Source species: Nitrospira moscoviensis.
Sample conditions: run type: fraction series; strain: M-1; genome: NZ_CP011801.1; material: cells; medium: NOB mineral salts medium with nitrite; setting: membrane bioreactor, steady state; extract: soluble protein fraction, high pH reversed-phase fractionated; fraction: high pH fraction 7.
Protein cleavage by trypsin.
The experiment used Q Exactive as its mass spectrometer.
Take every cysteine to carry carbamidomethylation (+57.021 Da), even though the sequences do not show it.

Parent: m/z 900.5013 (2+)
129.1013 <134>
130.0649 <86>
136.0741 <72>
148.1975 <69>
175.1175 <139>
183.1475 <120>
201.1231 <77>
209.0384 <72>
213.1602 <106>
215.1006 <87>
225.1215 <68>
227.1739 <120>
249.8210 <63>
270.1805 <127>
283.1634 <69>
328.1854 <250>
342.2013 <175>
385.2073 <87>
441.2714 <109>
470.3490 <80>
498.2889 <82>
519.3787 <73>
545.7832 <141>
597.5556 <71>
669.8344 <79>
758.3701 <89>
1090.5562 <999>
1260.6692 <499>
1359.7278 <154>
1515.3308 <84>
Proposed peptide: VDILVGLPTFNNAATVR
Probability: 90%
Formula: C81H134N22O24; Calculated mass: 1798.9941 Da; Intensity explained: 68%; Bonds covered: 6 of 16; Protein match: Glycosyl transferase, family 2 (NITMOv2_3872, A0A0K2GHC9); Residues: 20-36; Organism: Nitrospira moscoviensis; Precursor neutral mass: 1798.988 Da; Order not shown by the fragments: V1-D2, G6-L7, P8-V16
Ions assigned:
129.1013 <134> (?)
130.0649 <86> (?)
136.0741 <72> (?)
148.1975 <69> (?)
175.1175 <139> (y1)
183.1475 <120> (?)
201.1231 <77> (int TV)
209.0384 <72> (?)
213.1602 <106> (int LV)
215.1006 <87> (b2)
225.1215 <68> (?)
227.1739 <120> (int IL)
249.8210 <63> (?)
270.1805 <127> (int LVG)
283.1634 <69> (?)
328.1854 <250> (b3)
342.2013 <175> (int DIL)
385.2073 <87> (?)
441.2714 <109> (b4)
470.3490 <80> (?)
498.2889 <82> (?)
519.3787 <73> (?)
545.7832 <141> (y10(2+))
597.5556 <71> (?)
669.8344 <79> (?)
758.3701 <89> (?)
1090.5562 <999> (y10)
1260.6692 <499> (y12)
1359.7278 <154> (y13)
1515.3308 <84> (?)